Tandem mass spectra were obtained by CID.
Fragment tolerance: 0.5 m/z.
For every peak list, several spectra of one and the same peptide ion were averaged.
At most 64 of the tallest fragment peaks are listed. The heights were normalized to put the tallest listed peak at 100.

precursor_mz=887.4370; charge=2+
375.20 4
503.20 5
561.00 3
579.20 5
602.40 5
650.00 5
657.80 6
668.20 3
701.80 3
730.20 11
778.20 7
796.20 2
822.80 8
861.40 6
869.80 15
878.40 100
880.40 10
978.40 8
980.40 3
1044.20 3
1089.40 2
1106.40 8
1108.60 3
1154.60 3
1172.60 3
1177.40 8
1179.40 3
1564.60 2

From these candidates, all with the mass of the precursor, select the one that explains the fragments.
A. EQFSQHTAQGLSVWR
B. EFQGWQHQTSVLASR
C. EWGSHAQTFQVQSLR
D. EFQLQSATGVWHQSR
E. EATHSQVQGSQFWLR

Final answer: C, EWGSHAQTFQVQSLR.

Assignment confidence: almost certain, 99%
Labelled peaks:
375.20: y3
503.20: y4
602.40: y5
730.20: y6
978.40: y8
1106.40: y9
1177.40: y10
657.80: y11 2+
822.80: y14 2+
668.20: b6
796.20: b7
1044.20: b9
1172.60: b10
1089.40: y9-NH3
579.20: b5-H2O
650.00: b6-H2O
778.20: b7-H2O
880.40: b8-NH3
878.40: precursor-H2O 2+